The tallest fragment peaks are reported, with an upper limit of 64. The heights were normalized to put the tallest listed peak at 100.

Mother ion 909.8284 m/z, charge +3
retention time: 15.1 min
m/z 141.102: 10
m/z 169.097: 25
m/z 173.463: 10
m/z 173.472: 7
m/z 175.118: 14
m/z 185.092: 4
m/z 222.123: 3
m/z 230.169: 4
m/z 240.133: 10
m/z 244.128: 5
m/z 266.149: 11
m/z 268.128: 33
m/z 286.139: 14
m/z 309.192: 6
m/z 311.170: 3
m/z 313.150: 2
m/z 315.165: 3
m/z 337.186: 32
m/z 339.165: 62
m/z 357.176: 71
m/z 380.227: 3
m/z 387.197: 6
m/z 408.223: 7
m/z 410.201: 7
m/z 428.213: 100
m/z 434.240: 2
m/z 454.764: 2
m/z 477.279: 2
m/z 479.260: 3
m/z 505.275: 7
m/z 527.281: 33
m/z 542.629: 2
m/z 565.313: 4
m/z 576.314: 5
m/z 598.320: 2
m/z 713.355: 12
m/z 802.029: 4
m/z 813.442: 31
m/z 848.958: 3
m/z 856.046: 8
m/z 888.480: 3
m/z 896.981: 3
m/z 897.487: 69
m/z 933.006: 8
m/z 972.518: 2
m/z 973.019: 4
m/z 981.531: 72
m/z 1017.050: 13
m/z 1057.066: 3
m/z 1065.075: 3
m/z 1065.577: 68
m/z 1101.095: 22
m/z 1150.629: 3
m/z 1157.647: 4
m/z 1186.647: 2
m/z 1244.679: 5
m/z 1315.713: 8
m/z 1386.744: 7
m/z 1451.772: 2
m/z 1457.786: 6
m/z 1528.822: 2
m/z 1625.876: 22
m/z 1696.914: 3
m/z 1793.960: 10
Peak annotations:
| m/z | ion |
|---|---|
| 175.118 | y1 |
| 387.197 | y3 |
| 713.355 | y6 |
| 1157.647 | y8 |
| 1244.679 | y9 |
| 1315.713 | y10 |
| 1386.744 | y11 |
| 1457.786 | y12 |
| 1528.822 | y13 |
| 1625.876 | y14 |
| 813.442 | y14^2 |
| 1696.914 | y15 |
| 848.958 | y15^2 |
| 1793.960 | y16 |
| 897.487 | y16^2 |
| 933.006 | y17^2 |
| 981.531 | y18^2 |
| 1017.050 | y19^2 |
| 1065.577 | y20^2 |
| 1101.095 | y21^2 |
| 1150.629 | y22^2 |
| 185.092 | b2 |
| 286.139 | b3 |
| 357.176 | b4 |
| 428.213 | b5 |
| 527.281 | b6 |
| 598.320 | b7 |
| 888.480 | y16-18^2 |
| 972.518 | y18-18^2 |
| 973.019 | y18-17^2 |
| 1057.066 | y20-17^2 |
| 268.128 | b3-18 |
| 339.165 | b4-18 |
| 410.201 | b5-18 |
| 141.102 | internal AP-28 |
| 169.097 | internal AP |
| 240.133 | internal APA |
| 244.128 | internal ATA |
| 266.149 | internal PAP |
| 311.170 | internal APAA |
| 315.165 | internal ATAA |
| 337.186 | internal APAP |
| 408.223 | internal PAPAA |
| 434.240 | internal PAPAP |
| 479.260 | internal PAPAAA |
| 505.275 | internal PAPAPA |
| 230.169 | whole tag |
Peptide candidates:
* [Acetyl]-AATAAVAPAPAPAPAAAASSK[TMT6plex]PTQPDR - 99%
Mods: acetylation on the N-terminus and a TMT 6/10/11-plex tag on K21 | Molecular formula: C116[13C]4H196N33[15N]O38 | Monoisotopic mass: 2726.4554 Da | Precursor mass error: +2.9 ppm | Matched intensity: 92% | Bonds covered: 21 of 26 | Source protein: Nuclear segregation protein (Bfr1)-like protein (CTHT_0030150, G0S3P7) | Location: 2-28 | Precursor neutral mass: 2726.463 Da

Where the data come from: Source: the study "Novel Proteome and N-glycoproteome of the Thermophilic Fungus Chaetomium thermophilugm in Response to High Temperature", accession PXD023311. Origin (species): Thermochaetoides thermophila. Experimental condition: strain: CGMCC 3.17990; material: mycelium; medium: CCM medium; time: 3 days growth; temperature: 30, 50 and 55 °C mixed in one TMT set; fraction: 2. Protease: trypsin. MS2 spectra: HCD, acquired on Q Exactive Plus.